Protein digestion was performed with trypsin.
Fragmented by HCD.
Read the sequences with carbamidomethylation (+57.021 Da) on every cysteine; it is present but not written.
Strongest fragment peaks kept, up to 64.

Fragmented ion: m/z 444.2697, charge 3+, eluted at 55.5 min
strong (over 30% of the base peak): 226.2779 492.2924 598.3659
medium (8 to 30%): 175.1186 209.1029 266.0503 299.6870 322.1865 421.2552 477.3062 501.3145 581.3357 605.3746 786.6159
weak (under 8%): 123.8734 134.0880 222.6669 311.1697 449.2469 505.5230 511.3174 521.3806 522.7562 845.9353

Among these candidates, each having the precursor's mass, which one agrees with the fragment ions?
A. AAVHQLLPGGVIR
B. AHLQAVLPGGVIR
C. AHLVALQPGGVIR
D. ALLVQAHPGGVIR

Selected: C, AHLVALQPGGVIR. Number of matched b and y ions: 4 for A, 6 for B, 9 for C and 4 for D.

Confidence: 99%
Explained peaks:
175.1186: y1
209.1029: b2
299.6870: y6²⁺
311.1697: int. PGGV
322.1865: b3
421.2552: b4
492.2924: b5
501.3145: y5
581.3357: y6-NH3
598.3659: y6
605.3746: b6